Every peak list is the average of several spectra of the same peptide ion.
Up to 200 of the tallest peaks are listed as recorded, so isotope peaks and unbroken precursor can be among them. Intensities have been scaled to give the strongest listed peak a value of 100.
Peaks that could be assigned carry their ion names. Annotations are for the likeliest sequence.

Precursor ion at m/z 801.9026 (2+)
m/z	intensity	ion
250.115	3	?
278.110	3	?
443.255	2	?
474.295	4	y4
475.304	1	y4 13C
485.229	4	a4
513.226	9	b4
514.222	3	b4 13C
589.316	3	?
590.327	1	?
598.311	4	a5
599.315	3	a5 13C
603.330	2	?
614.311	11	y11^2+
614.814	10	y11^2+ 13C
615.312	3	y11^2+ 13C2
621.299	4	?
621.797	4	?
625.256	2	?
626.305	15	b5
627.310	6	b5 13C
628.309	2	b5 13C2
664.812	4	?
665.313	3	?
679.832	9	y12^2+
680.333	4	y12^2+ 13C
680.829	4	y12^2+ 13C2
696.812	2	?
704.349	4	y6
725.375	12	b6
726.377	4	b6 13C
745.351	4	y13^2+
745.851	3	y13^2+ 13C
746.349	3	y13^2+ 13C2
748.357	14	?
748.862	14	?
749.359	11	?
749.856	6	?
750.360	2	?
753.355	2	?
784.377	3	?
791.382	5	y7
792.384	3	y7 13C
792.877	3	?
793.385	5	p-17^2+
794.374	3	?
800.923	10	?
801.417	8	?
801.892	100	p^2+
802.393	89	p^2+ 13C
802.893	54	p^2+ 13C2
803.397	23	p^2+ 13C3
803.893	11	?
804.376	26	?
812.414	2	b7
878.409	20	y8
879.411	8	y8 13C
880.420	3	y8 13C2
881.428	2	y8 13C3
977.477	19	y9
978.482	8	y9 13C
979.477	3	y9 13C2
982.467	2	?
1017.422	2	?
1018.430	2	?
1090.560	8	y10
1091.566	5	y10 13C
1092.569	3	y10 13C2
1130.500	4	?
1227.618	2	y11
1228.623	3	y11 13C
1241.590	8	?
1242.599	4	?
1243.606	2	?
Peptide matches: {"LMMHLVSSDDSLVR": "99%"}
Monoisotopic mass: 1601.7905 Da; Share of listed intensity explained: 75%; Cleavages seen: 9 of 13; Order not shown by the fragments: S11-R14

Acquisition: The sample was taken from Zea mays. Tandem mass spectra were obtained by CID.